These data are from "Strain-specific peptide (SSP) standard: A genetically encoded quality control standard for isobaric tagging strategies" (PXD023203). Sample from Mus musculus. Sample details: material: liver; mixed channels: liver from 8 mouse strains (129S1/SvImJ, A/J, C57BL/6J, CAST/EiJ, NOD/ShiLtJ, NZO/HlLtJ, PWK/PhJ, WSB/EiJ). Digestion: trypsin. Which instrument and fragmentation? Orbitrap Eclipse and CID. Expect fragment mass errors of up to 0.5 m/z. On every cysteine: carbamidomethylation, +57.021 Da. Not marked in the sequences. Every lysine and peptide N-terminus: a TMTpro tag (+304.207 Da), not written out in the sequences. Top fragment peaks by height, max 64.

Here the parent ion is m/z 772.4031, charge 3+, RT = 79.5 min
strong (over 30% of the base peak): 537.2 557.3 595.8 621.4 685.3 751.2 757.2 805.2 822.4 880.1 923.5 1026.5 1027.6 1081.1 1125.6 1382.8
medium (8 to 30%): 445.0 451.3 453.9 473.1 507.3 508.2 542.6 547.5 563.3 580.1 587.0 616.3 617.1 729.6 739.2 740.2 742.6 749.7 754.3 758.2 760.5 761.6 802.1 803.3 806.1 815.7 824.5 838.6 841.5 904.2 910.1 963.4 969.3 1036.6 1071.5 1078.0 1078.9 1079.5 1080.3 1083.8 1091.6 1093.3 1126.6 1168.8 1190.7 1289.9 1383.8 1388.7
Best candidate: LEEETGQVVGFHQPGS[Formyl]IR (85%)
Modified residues: formylation on S16
Chemical formula: C95[13C]7H160N26[15N]2O33
Calculated monoisotopic mass: 2314.1878 Da
Cleavages seen: 7 of 17
From protein: Dimethylglycine dehydrogenase, mitochondrial (Dmgdh, Q9DBT9)
Residues: 112-129
Species: Mus musculus
Stretches of unproven order: L1-G6, G10-F11, P14-R18
Peak labels: 880.1 = b13^2+, 557.3 = y5, 1026.5 = y9, 1125.6 = y10, 822.4 = y7, 595.8 = b8^2+, 685.3 = y6, 1027.6 = y9 13C, 1091.6 = b7, 563.3 = y10^2+, 1190.7 = b8, 1126.6 = y10 13C, 963.4 = b6